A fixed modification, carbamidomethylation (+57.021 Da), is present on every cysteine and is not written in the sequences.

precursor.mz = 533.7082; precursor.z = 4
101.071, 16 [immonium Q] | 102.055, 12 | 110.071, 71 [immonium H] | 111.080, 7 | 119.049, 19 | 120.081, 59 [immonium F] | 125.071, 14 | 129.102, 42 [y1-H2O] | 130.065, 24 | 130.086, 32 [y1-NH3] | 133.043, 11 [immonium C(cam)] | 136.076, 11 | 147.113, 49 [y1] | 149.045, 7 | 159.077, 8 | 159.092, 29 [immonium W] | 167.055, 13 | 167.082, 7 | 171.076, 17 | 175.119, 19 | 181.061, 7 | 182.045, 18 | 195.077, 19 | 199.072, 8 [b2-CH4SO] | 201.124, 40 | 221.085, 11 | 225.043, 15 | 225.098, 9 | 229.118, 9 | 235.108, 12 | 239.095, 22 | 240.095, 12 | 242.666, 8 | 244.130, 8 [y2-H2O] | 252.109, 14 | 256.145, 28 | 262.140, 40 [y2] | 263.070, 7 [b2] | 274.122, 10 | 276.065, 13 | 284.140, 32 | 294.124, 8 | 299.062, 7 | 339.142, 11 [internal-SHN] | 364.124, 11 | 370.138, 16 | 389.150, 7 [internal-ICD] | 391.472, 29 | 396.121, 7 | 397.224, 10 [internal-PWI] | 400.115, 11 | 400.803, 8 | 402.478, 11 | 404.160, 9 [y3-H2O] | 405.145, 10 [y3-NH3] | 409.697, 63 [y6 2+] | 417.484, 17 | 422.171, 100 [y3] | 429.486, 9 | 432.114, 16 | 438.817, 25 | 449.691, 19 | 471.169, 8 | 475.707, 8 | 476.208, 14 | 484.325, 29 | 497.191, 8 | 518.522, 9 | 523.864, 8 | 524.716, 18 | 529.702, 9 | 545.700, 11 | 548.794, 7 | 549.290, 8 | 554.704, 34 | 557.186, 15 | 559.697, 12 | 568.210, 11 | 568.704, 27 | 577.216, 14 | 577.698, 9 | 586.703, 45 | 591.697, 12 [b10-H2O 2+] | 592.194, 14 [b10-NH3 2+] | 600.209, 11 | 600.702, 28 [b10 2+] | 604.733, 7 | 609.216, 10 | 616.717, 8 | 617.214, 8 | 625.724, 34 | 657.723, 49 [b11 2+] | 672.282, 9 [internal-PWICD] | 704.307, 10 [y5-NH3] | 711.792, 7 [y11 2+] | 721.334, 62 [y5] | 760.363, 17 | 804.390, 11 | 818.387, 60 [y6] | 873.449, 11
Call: DM(ox)QDGFDISHNPWICDK plus a calcium ion in place of two protons (+37.947 Da), site not determined [90%]
From protein: Leucine-rich HEV glycoprotein (Lrg1, Q91XL1)
Neutral mass: 2130.804 Da

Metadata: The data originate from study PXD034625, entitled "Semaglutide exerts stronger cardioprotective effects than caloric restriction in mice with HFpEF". Derived from Mus musculus. Experimental condition: material: blood plasma. Enzymatic digestion was performed using trypsin. Fragmentation used: HCD.